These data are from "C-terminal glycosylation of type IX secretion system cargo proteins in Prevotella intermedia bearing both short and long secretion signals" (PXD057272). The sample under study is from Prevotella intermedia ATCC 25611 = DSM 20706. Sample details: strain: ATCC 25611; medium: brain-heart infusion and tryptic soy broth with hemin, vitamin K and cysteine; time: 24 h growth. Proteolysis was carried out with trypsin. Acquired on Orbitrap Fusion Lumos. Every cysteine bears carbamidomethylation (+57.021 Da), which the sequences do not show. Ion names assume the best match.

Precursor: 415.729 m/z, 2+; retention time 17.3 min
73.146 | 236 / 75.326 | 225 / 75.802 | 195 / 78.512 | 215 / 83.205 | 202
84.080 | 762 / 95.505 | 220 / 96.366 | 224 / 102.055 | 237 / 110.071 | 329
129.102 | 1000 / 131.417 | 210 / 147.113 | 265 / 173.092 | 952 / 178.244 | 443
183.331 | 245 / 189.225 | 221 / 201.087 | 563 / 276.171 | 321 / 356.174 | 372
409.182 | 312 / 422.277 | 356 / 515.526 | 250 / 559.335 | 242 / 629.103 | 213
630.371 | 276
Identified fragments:
147.113,y1 +K
422.277,y3 +FK
559.335,y4 +H
630.371,y5 +A
201.087,b2 +AE
409.182,b4 +AH
129.102,y1-H2O
173.092,a2
356.174,int AHF
84.080,imm K-NH3
102.055,imm E
110.071,imm H
Peptide candidates: {"AEAHFKK": "98%"}
Modifications: none | Formula: C38H59N11O10 | Matched intensity: 62% | Backbone bonds with an ion: 4 of 6 | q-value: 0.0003 | Measured neutral mass: 829.443 Da | Order not shown by the fragments: A1-E2, F5-K6